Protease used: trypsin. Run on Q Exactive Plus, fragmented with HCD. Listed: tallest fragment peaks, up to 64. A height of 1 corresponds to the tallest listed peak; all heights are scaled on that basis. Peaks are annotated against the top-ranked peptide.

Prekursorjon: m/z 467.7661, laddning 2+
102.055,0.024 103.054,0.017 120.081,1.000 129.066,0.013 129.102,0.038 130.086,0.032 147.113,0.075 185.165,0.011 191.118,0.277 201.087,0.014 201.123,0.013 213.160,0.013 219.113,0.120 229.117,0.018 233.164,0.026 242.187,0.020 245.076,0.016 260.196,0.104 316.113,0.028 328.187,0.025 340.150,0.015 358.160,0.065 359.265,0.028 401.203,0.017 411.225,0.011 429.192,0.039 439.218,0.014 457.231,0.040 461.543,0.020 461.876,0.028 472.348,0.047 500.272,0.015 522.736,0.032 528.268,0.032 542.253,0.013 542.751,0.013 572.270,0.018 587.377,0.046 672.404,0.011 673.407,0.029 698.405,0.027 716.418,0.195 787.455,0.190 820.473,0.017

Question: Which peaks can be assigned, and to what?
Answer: 120.081: imm(F), 191.118: a2, 716.418: y6, 787.455: y7, 219.113: b2, 260.196: y2, 147.113: y1, 358.160: int. EDL, 472.348: y4, 587.377: y5, 457.231: int. EDLV, 129.102: y1-H2O, 130.086: y1-NH3, 359.265: y3, 316.113: int. AED, 698.405: y6-H2O, 328.187: int. DLV, 102.055: imm(E), 242.187: y2-H2O, 229.117: int. DL, 245.076: int. ED, 340.150: int. EDL-H2O, 201.087: int. AE, 213.160: int. LV, 201.123: int. DL-CO, 185.165: int. LV-CO

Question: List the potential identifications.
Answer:
1) FAEDLVLK: very strong, 99%